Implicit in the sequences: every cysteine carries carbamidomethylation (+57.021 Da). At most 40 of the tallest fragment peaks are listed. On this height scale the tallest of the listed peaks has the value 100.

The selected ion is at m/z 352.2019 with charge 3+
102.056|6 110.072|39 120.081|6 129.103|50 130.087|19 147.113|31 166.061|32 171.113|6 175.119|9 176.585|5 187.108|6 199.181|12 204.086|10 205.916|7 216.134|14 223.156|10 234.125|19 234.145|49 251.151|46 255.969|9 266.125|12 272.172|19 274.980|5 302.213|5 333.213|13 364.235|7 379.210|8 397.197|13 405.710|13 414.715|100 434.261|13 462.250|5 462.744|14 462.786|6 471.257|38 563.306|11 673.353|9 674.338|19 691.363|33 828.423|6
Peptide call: IIHQETVSK
Posterior probability: 0.99
Modifications: none
Calculated mass: 1053.5819 Da
Precursor error: +1.9 ppm
Protein's organism: Homo sapiens
Measured neutral mass: 1053.584 Da
Order taken from the database: none
Peak annotations: 102.056 Imm-E; 110.072 Imm-H; 129.103 y1-H2O; 130.087 y1-NH3; 147.113 y1; 187.108 VS internal; 199.181 a2; 216.134 y2-H2O; 223.156 IH-CO internal; 234.145 y2; 251.151 IH internal; 266.125 HQ internal; 333.213 y3; 364.235 b3; 379.210 IHQ internal; 405.710 y7-H2O^2; 414.715 y7^2; 434.261 y4; 462.250 y8-H2O^2; 462.744 y8-NH3^2; 471.257 y8^2; 563.306 y5; 673.353 y6-H2O; 674.338 y6-NH3; 691.363 y6; 828.423 y7

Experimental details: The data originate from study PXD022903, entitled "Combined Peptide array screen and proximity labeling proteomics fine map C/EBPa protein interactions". Taxon: Homo sapiens. Conditions of this sample: strain: NB4; material: cells; extract: neutravidin pulldown of biotinylated proteins; method: BioID, label-free DDA, Q Exactive HF-X. Cleaved with trypsin. Peptides were fragmented with HCD.